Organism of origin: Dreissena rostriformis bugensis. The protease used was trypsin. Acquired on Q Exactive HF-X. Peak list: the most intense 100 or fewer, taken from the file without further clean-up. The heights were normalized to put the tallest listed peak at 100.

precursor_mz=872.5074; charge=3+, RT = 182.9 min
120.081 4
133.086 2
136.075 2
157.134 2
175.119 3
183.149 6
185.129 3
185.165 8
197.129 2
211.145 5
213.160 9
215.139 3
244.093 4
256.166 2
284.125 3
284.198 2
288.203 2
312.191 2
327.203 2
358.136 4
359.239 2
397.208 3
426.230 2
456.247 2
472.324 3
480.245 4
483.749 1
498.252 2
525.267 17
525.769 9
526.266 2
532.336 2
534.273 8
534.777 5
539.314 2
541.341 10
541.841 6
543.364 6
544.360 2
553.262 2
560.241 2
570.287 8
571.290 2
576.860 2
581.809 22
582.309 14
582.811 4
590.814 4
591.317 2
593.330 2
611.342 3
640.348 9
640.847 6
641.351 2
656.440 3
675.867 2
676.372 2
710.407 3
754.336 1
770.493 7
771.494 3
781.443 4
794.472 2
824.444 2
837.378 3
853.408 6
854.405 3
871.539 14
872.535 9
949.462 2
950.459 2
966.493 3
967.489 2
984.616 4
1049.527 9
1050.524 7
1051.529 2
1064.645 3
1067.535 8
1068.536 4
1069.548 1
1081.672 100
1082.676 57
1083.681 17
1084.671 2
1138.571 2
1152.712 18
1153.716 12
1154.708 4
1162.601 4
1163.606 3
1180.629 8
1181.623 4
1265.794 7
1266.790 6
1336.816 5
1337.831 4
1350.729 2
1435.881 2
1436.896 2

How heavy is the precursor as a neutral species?
First m/z − 1.00728, then × 3: 2614.500 Da.

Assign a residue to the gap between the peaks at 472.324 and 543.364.
Gap 71.040: alanine (A), residue mass 71.037.

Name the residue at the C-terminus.
R, that is, arginine.

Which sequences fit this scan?
#1 LVNENPGEITLVALAPLTNIALALR 0.99

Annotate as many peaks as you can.
175.119 y1 | 288.203 y2 | 359.239 y3 | 472.324 y4 | 543.364 y5 | 656.440 y6 | 770.493 y7 | 984.616 y9 | 1081.672 y10 | 541.341 y10++ | 1152.712 y11 | 576.860 y11++ | 1265.794 y12 | 1336.816 y13 | 1435.881 y14 | 213.160 b2 | 327.203 b3 | 456.247 b4 | 570.287 b5 | 853.408 b8 | 966.493 b9 | 1067.535 b10 | 1180.629 b11 | 1350.729 b13 | 1064.645 y10-NH3 | 532.336 y10-H2O++ | 553.262 b5-NH3 | 949.462 b9-NH3 | 1049.527 b10-H2O | 1162.601 b11-H2O | 185.165 a2 | 157.134 int. AL-CO | 183.149 int. PL-CO | 185.129 int. AL | 197.129 int. IT-H2O | 211.145 int. PL | 215.139 int. IT | 244.093 int. NE | 256.166 int. ALA | 284.125 int. PGE | 284.198 int. LVA | 312.191 int. PLT | 358.136 int. NEN | 397.208 int. PGEI | 611.342 int. PGEITL | 541.841 y10++ M+1 | 571.290 b5 M+1 | 771.494 y7 M+1 | 854.405 b8 M+1 | 967.489 b9 M+1 | 1050.524 b10-H2O M+1 | 1051.529 b10-H2O M+2 | 1068.536 b10 M+1 | 1069.548 b10 M+2 | 1082.676 y10 M+1 | 1083.681 y10 M+2 | 1153.716 y11 M+1 | 1163.606 b11-H2O M+1 | 1181.623 b11 M+1 | 1266.790 y12 M+1 | 1436.896 y14 M+1

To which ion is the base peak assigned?
m/z 1081.672 is due to y10, that is, the last 10 residues (PLTNIALALR), charge 1+.

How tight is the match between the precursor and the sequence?
m/z calculated: 872.5092. Resulting error: -2.1 ppm.

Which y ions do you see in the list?
y1, y2, y3, y4, y5, y6, y7, y9, y10, y11, y12, y13 and y14.

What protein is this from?
Inosine/uridine-preferring nucleoside hydrolase domain-containing protein (DPMN_054594, A0A9D4HRS2, Dreissena polymorpha), residues 114 to 138.